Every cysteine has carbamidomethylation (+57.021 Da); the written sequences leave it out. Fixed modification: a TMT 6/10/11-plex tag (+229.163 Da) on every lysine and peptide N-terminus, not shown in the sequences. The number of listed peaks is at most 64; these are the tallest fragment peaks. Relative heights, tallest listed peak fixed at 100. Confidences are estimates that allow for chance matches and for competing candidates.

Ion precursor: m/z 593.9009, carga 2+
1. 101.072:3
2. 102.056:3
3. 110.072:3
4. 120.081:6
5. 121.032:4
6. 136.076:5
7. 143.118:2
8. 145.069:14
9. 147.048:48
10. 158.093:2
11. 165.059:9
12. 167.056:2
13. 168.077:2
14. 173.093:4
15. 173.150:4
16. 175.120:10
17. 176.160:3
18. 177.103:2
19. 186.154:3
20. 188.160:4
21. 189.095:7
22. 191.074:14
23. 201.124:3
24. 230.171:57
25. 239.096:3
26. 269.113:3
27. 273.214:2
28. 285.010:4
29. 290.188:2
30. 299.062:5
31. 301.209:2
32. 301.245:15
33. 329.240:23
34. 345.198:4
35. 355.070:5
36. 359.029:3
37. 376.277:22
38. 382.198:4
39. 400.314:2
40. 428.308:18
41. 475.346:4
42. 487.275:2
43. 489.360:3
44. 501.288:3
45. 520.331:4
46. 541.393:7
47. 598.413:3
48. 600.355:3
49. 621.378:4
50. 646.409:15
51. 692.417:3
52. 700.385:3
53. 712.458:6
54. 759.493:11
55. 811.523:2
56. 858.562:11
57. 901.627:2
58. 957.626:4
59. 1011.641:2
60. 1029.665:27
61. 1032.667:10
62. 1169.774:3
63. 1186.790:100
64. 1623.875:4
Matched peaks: 376.277 -> y_1 | 475.346 -> y_2 | 646.409 -> y_4 | 759.493 -> y_5 | 858.562 -> y_6 | 329.240 -> b_1 | 428.308 -> b_2 | 541.393 -> b_3 | 598.413 -> b_4 | 712.458 -> b_5 | 811.523 -> b_6 | 301.245 -> a_1 | 400.314 -> a_2 | 1186.790 -> p | 230.171 -> tag ion
Call: VVIGNVK [confident, 99%]
Elemental formula: C49[13C]8H101N11[15N]2O13
Calculated mass: 1185.7851 Da
Share of listed intensity explained: 52%
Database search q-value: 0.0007
Protein: DUF4115 domain-containing protein (H16_A2365, Q0K961)
Order taken from the database: none

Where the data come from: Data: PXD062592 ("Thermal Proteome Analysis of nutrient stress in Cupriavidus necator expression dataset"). Taxon: Cupriavidus necator H16. The sample: strain: H16; material: cells. The protein sample was treated with trypsin for digestion. Spectra were acquired on Q Exactive. The software merged each recognised isotope cluster into one peak at charge 1.